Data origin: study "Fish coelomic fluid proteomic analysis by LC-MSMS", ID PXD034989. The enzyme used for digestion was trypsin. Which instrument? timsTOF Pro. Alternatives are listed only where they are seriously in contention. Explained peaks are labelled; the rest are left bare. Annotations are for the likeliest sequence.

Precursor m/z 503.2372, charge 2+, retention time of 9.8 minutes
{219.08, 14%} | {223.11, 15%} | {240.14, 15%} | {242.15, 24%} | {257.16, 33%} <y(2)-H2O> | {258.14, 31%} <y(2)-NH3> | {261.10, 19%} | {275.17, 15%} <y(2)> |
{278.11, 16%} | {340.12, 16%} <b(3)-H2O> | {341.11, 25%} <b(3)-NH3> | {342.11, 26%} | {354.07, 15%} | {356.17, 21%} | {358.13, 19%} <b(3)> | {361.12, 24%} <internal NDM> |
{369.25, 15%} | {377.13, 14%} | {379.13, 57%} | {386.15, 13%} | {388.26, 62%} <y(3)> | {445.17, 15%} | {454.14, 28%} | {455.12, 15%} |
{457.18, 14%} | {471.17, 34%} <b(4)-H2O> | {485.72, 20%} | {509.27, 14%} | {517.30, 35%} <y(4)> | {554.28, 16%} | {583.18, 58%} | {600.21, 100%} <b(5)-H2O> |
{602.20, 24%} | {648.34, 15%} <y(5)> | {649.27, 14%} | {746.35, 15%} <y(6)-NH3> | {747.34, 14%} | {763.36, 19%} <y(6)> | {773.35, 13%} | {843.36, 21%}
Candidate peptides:
- QNDMELQK: 99%
Modifications: none
Calculated monoisotopic mass: 1004.4597 Da
Error: +0.2 ppm
Explained intensity: 45%
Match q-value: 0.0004
Residues whose order the peaks leave open: Q1-N2, Q7-K8